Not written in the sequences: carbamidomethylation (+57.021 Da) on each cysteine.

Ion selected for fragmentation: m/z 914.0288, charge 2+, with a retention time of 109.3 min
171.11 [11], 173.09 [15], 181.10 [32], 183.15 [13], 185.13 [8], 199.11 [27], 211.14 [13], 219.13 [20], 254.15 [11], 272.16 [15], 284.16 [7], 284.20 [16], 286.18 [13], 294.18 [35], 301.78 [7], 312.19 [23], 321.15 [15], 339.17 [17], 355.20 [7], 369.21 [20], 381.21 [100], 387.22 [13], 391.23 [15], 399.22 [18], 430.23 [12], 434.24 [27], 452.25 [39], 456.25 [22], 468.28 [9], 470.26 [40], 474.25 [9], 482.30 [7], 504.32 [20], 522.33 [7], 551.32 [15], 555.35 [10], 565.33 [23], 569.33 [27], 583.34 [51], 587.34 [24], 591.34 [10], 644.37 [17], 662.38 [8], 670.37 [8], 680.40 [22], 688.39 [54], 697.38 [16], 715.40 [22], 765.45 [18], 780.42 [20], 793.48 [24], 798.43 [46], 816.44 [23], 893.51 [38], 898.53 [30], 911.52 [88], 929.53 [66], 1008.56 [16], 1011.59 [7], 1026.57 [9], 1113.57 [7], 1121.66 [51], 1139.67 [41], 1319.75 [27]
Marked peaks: y2 (219.13) | y7 (688.39) | y9 (898.53) | b2 (173.09) | b3 (286.18) | b4 (387.22) | b5 (474.25) | b6 (587.34) | b7 (715.40) | b8 (816.44) | b9 (929.53) | b10 (1026.57) | b11 (1139.67) | y3-H2O (272.16) | y7-H2O (670.37) | b4-H2O (369.21) | b5-H2O (456.25) | b6-H2O (569.33) | b7-H2O (697.38) | b8-H2O (798.43) | b9-H2O (911.52) | b11-H2O (1121.66) | b13-H2O (1319.75) | int(PT-CO) (171.11) | int(PT-H2O) (181.10) | int(LP-CO) (183.15) | int(AL) (185.13) | int(PT) (199.11) | int(LP) (211.14) | int(TLP-H2O) (294.18) | int(TLP) (312.19) | int(PTIS) (399.22) | int(TSLQ) (430.23) | int(PTISA) (470.26) | int(PIPTI) (522.33) | int(PTISAI) (583.34)
Best hit: TALTSLQTLPIPTISAIS
Conf.: very strong
Calculated mass: 1826.0401 Da
Bonds covered: 11 of 17
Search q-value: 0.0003
Observed mass: 1826.043 Da
Termini: one end was not made by the enzyme

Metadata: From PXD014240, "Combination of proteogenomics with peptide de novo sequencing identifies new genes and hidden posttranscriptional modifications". This sample is of Sordaria macrospora origin. Conditions of this sample: strain: R19027 (wild type); genotype: wild type; genome: PRJNA391581; material: mycelium; time: 7 days; medium: BMM liquid medium; method: trypsin digestion, pH 8. The proteins were cleaved with trypsin.